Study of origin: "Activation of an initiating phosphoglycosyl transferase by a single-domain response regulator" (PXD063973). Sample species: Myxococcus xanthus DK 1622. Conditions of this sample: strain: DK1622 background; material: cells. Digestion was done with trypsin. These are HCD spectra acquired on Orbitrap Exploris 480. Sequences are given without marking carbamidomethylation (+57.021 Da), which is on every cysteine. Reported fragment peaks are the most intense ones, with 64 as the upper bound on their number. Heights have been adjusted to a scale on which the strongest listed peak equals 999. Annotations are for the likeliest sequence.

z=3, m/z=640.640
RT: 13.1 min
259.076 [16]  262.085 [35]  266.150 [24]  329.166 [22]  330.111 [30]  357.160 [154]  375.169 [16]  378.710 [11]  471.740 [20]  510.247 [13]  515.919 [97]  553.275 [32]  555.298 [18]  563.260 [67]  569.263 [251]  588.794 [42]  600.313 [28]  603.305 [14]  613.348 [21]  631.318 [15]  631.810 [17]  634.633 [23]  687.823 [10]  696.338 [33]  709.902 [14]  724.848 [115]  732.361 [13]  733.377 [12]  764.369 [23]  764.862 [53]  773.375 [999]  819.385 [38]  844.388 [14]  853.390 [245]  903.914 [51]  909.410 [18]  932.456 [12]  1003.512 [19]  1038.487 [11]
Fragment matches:
y(6)	600.313
y(7)²⁺ +R	378.710
y(9)²⁺ +GE	471.740
y(10)²⁺ +Y	553.275
y(11)²⁺ +A	588.794
y(13)²⁺ +NT	696.338
y(14)²⁺ +G	724.848
y(15)²⁺ +P	773.375
y(15)³⁺	515.919
y(16)²⁺ +C	853.390
y(16)³⁺	569.263
y(17)²⁺ +T	903.914
b(3) +LTC	375.169
y(13)-NH3²⁺	687.823
y(15)-H2O²⁺	764.369
y(15)-NH3²⁺	764.862
y(16)-H2O²⁺	844.388
b(3)-H2O	357.160
precursor-H2O³⁺	634.633
internal TC	262.085
Best match: LTCPGNTAYGERPPSGSR
Chance of being right: 0.99
Mods: only the fixed ones
Share of listed intensity explained: 85%
Backbone bonds with an ion: 10 of 17
Organism: Myxococcus xanthus
Precursor neutral mass: 1918.898 Da
Stretches of unproven order: N6-T7, G10-E11, P13-R18